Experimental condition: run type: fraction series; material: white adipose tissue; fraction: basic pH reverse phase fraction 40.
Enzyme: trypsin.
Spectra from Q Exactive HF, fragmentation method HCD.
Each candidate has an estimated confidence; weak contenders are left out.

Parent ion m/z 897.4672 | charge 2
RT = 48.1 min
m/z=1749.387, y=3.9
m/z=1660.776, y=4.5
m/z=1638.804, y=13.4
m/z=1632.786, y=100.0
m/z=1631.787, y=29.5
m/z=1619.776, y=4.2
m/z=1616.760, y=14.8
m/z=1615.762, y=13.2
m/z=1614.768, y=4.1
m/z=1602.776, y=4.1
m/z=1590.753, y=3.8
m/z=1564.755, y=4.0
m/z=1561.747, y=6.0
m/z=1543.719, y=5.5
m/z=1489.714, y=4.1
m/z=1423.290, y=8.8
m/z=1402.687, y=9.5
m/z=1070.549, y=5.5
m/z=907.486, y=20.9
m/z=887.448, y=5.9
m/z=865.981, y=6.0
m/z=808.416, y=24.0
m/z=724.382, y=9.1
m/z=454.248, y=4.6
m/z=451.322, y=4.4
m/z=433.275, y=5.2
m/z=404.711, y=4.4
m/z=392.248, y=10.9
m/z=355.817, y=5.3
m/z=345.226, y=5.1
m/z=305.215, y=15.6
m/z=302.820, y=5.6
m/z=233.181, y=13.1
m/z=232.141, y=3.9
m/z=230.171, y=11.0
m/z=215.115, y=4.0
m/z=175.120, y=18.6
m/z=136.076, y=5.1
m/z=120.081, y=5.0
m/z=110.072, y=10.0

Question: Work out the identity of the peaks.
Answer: y(1) (175.12) | y(2) (232.14) | y(3) (345.23) | y(6) (724.38) | y(7) (887.45) | y(13) (1402.69) | b(1) (392.25) | b(6) (808.42) | b(7) (907.49) | b(8) (1070.55) | y(2)-NH3 (215.12) | b(13)-NH3 (1602.78) | F immonium (120.08) | Y immonium (136.08) | cleaved tag (305.22)

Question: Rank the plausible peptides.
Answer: [+304.2071]-SGGSSQVYFMTLGR
Assignment confidence: very high

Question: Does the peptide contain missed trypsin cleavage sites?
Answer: No missed cleavages.

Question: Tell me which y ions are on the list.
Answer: y1, y2, y3, y6, y7 and y13.